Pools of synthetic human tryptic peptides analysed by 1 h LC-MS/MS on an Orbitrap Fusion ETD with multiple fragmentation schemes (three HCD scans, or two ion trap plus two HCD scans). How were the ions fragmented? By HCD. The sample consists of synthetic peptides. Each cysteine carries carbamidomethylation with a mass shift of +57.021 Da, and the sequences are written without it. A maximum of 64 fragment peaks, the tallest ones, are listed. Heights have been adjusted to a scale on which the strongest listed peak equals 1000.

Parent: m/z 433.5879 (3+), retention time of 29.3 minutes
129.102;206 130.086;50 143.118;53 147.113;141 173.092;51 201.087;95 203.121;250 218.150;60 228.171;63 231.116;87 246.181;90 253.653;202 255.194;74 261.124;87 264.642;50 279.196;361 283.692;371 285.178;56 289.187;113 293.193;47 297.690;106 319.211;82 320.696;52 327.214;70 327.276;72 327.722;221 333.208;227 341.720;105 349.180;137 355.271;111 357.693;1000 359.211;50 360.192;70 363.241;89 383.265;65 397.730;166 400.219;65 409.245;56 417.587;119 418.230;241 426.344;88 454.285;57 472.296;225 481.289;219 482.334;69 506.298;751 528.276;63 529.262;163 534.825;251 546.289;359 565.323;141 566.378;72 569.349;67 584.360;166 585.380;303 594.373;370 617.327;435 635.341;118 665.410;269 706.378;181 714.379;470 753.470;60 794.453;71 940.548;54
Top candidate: MVKLLPAQEAAK
Confidence in the match: 0.99
Alternatives: none
Modifications: none; Molecular formula: C58H103N15O16S; Calculated monoisotopic mass: 1297.7428 Da; Neutral mass: 1297.742 Da
Marked peaks:
y(7)²⁺	357.69
y(7)	714.38
y(6)	617.33
y(5)	546.29
b(5)	585.38
b(6)-NH3	665.41
y(10)²⁺	534.83
a(2)	203.12
y(4)	418.23
b(6)-NH3²⁺	333.21
b(4)	472.30
y(1)-H2O	129.10
y(11)²⁺	584.36
y(5)-NH3	529.26
y(1)	147.11
y(7)-NH3²⁺	349.18
y(3)	289.19
internal KLL	355.27
b(6)²⁺	341.72
internal EA	201.09
b(2)	231.12
y(4)-H2O	400.22
y(5)-H2O	528.28
internal VK	228.17
y(2)	218.15
b(7)	753.47
b(4)-H2O	454.29
y(9)	940.55
internal EA-CO	173.09
b(3)	359.21
y(1)-NH3	130.09
y(5)-H2O²⁺	264.64
b(5)²⁺	293.19